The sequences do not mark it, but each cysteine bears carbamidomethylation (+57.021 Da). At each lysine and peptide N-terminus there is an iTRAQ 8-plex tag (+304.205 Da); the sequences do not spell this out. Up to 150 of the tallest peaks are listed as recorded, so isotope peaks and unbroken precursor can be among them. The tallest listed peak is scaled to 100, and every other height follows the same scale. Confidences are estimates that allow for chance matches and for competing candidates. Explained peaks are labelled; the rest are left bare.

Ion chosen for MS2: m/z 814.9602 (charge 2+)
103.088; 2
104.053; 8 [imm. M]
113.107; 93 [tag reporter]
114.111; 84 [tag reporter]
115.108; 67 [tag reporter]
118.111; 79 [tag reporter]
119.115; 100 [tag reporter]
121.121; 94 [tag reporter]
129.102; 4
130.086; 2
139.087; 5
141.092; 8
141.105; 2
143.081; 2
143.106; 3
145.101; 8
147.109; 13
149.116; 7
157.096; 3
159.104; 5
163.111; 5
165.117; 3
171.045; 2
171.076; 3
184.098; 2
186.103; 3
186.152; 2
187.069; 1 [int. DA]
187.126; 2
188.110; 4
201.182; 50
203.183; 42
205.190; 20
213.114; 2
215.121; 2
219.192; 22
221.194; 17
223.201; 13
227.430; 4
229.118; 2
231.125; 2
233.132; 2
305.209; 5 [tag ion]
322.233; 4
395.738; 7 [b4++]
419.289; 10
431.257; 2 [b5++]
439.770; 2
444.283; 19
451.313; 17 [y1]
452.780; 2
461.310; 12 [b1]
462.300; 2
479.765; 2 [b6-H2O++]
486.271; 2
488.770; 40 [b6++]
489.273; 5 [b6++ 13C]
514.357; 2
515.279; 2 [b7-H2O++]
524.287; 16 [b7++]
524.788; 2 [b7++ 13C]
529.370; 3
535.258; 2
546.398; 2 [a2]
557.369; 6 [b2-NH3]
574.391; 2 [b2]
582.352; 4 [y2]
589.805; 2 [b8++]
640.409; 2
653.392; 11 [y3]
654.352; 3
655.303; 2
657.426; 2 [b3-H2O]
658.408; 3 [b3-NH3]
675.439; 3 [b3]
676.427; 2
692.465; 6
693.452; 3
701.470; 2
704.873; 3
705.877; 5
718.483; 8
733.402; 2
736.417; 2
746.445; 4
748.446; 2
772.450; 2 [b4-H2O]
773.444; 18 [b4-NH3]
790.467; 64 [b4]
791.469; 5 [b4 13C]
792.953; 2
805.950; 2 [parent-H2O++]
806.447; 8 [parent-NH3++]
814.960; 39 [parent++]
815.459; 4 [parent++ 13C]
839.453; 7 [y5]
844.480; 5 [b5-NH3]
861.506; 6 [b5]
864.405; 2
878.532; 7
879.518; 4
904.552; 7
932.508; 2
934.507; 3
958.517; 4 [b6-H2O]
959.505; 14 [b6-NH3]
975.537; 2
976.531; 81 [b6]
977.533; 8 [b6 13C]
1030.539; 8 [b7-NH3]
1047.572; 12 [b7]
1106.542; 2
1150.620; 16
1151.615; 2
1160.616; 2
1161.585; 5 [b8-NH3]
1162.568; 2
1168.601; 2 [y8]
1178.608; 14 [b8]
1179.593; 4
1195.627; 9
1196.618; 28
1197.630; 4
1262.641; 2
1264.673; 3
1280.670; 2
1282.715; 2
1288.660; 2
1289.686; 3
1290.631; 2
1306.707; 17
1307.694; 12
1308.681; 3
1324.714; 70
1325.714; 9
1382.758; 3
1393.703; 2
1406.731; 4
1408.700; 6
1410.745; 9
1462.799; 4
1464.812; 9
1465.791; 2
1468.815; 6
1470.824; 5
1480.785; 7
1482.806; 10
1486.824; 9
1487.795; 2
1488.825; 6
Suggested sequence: RLTDADAMK, probability 0.99
Elemental formula: C55[13C]14H121N19[15N]2O21S
Precursor error: -7.3 ppm
Explained intensity: 60%
Bonds covered: 8 of 8
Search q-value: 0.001
Residues whose order the peaks leave open: none

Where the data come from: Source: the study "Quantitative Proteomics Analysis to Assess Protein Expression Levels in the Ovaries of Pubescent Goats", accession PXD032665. The sample was prepared from Capra hircus. Conditions of this sample: strain: Anhui white goat; material: ovary; itraq mix: prepubertal and pubertal ovaries. Proteins were digested with trypsin. For these measurements the instrument was Q Exactive HF.